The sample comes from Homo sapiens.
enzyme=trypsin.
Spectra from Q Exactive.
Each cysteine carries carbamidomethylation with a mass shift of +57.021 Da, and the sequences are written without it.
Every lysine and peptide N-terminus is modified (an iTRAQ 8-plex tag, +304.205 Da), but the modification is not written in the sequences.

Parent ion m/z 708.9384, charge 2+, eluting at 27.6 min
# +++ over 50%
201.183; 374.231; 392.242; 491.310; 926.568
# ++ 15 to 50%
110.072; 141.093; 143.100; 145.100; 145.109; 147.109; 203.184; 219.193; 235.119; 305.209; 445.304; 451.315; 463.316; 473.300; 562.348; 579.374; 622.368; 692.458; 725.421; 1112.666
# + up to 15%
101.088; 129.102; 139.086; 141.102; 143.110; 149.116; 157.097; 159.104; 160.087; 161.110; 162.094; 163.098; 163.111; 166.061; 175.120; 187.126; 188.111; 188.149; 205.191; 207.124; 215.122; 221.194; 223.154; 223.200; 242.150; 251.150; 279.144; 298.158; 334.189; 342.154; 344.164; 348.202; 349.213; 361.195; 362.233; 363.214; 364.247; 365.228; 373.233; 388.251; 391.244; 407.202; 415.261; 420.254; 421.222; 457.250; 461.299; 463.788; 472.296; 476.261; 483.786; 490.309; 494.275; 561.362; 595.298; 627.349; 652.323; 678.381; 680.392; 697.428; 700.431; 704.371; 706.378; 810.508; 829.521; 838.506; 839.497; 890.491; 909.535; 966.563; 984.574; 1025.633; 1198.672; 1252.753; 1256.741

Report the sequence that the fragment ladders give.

The precursor at m/z 708.9384 with charge 2+ has a neutral mass of 1415.862 Da.

y ions: C-terminus first, starting mass water plus a proton (19.018):
y1 451.315: +432.297 = K(+304.21)
y2 579.374: +128.059 = Q
y3 692.458: +113.084 = L/I
y4 829.521: +137.063 = H
y5 926.568: +97.047 = P
y6 1025.633: +99.065 = V
From the last y ion to the intact peptide (MH+): 391.24 = S with the terminal +304.21

We read the b series from the N-terminus, starting from a proton (1.007):
b1 392.242: +391.235 = S with the terminal +304.21
b2 491.310: +99.068 = V
b4 725.421: +234.111 = a gap that may be A + Y, or F + S, or H + P (this step gives no order)
b5 838.506: +113.085 = L/I
b6 966.563: +128.057 = Q
Spacing between the final b ion and MH+ minus water: 432.30 = K(+304.21)

The peptide SVPHLQK is the match, with a theoretical mass of 1415.871 Da. The steps do not tell L from I, so the letters chosen there are not shown by the ladders.

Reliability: secure
Annotation: 392.242 = b1 | 926.568 = y5 | 491.310 = b2 | 235.119 = internal PH | 451.315 = y1 | 463.316 = a2 | 473.300 = b2-18 | 692.458 = y3 | 725.421 = b4 | 579.374 = y2 | 110.072 = imm H | 562.348 = y2-17 | 305.209 = intact tag | 363.214 = b4^2 | 207.124 = internal PH-28 | 829.521 = y4 | 348.202 = internal PHL | 838.506 = b5 | 476.261 = internal PHLQ | 561.362 = y2-18 | 810.508 = a5 | 697.428 = a4 | 463.788 = y5^2 | 251.150 = internal HL | 1025.633 = y6 | 415.261 = y4^2 | 483.786 = b6^2 | 966.563 = b6 | 700.431 = parent-17^2 | 364.247 = a1 | 242.150 = internal LQ | 223.154 = internal HL-28 | 909.535 = y5-17 | 334.189 = internal VPH